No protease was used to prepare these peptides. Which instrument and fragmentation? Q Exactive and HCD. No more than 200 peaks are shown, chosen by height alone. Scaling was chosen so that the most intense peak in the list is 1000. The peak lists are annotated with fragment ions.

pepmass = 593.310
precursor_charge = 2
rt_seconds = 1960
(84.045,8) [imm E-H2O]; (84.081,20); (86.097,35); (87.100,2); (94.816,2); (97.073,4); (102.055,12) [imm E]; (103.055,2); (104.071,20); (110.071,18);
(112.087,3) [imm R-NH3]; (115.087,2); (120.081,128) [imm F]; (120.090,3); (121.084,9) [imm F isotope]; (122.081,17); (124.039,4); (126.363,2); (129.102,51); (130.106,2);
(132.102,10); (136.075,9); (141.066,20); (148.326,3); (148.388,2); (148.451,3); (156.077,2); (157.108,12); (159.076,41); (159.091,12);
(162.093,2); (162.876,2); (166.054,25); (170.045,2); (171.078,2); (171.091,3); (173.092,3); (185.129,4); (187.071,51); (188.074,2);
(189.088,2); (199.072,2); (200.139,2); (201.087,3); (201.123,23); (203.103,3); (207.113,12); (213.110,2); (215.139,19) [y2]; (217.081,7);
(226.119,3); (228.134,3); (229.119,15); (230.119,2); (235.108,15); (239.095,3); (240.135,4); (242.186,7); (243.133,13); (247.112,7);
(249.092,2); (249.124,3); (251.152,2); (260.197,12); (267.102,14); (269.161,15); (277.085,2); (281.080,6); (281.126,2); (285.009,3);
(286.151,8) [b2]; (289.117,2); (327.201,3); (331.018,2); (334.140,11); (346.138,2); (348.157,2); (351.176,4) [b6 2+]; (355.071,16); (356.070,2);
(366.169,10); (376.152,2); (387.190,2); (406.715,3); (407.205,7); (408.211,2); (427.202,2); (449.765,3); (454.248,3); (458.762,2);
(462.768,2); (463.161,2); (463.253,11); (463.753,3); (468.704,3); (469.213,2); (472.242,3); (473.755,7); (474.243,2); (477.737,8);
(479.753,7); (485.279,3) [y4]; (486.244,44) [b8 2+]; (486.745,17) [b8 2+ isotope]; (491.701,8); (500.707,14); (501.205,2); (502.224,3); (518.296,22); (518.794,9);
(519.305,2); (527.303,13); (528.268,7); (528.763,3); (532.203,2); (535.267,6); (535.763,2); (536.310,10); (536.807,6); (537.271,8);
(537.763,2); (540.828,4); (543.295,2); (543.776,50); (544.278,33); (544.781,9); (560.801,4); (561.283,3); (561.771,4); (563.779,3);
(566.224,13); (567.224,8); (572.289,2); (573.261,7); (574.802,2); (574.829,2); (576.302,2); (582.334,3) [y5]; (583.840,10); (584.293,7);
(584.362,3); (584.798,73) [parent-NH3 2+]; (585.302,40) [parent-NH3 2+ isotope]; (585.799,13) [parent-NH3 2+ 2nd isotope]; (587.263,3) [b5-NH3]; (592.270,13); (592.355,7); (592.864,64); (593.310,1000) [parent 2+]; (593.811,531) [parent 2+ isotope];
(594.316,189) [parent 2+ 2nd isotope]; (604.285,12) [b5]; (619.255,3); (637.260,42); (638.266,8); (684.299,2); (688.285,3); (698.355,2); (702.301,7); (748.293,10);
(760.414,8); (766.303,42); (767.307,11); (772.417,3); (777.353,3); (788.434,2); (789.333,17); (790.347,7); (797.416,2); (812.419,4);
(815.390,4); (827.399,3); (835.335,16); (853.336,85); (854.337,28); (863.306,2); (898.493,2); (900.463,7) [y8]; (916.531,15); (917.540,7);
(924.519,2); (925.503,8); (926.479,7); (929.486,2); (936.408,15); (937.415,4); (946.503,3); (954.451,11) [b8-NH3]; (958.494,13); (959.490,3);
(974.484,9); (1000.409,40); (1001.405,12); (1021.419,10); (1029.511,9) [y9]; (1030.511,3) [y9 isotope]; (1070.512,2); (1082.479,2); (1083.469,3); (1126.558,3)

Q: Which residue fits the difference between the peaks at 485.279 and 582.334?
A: The residue mass of proline (P) is 97.053, which matches the gap of 97.055.

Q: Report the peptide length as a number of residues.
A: Length: 10 residues.

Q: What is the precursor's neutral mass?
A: A neutral mass of 1184.605 Da follows from (m/z − 1.00728) × 2.

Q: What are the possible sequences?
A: REFGNPNRPV
Estimated probability: 99%
Also possible: none in contention
Probably mixed in: GEFSEAREDM[Oxidation] (2+, m/z 593.74): 166.054 y1, 187.071 b2, 281.080 y2, 334.140 b3, 566.224 y4, 637.260 y5, 766.303 y6, 777.353 b7, 853.336 y7, 1000.409 y8, 1021.419 b9